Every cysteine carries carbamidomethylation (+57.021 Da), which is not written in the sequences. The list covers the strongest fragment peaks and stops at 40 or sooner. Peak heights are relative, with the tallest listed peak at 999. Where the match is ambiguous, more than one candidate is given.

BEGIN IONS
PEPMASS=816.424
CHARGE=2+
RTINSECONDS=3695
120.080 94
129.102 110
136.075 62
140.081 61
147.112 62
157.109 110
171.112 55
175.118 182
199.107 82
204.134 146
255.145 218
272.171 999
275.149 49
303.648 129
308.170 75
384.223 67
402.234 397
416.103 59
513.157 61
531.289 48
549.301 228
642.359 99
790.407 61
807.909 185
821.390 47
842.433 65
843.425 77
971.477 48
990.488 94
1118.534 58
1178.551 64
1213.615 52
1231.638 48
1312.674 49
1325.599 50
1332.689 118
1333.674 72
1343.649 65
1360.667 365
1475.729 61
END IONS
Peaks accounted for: y(1) +R = 175.118 | y(2) +P = 272.171 | y(5) +QLE = 642.359 | y(7) +AE = 842.433 | y(8) +E = 971.477 | y(10) +LE = 1213.615 | y(11) +V = 1312.674 | y(12) +Y = 1475.729 | b(6) = 790.407 | b(8) +AE = 990.488 | b(9) +Q = 1118.534 | b(10) +L = 1231.638 | b(11) +E = 1360.667 | y(1)-H2O = 157.109 | y(2)-NH3 = 255.145 | b(7)-H2O = 843.425 | b(11)-NH3 = 1343.649 | p-NH3²⁺ = 807.909 | imm(Y) = 136.075
Likeliest peptide: RYVLEEAEQLEPR
Estimated confidence: very strong
Also possible: none found
Molecular formula: C71H114N20O24; Theoretical neutral mass: 1630.8315 Da; Share of listed intensity explained: 58%; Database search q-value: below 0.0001; Protein match: Pre-mRNA-splicing factor 38A (PRPF38A, Q8NAV1); Observed mass: 1630.833 Da

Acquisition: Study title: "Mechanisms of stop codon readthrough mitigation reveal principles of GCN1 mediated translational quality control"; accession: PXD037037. The study's record names Caenorhabditis elegans and Homo sapiens. Proteins were proteolysed with trypsin. The instrument in this experiment was Q Exactive HF; ions were fragmented by HCD.